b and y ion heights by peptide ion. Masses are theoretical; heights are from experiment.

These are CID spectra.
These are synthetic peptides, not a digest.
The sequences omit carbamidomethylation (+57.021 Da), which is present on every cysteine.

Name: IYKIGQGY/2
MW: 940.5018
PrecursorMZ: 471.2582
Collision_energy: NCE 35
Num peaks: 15
182.081 5 y1+
239.103 5 y2+
277.155 25 b2+
367.161 3 y3+
380.721 2 b7++
405.250 6 b3+
414.716 3 y7++
424.183 3 y4+
518.334 6 b4+
537.267 22 y5+
575.355 2 b5+
665.362 100 y6+
703.414 6 b6+
760.435 4 b7+
828.425 23 y7+

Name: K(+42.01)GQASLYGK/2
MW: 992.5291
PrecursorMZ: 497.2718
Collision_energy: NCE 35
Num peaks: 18
147.113 3 y1+
204.134 50 y2+
228.134 38 b2+
356.193 47 b3+
367.198 78 y3+
383.708 4 y7++
412.219 1 y8++
424.219 4 b8++
427.230 27 b4+
480.282 35 y4+
514.262 4 b5+
567.314 61 y5+
627.346 16 b6+
638.351 100 y6+
766.409 66 y7+
790.409 30 b7+
823.431 43 y8+
847.431 14 b8+

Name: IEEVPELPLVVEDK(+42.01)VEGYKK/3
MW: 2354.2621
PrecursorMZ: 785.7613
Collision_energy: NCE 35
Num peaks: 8
243.134 3 b2+
372.177 5 b3+
471.245 7 b4+
894.493 2 y15++
943.019 100 y16++
992.554 10 y17++
1057.075 26 y18++
1121.596 2 y19++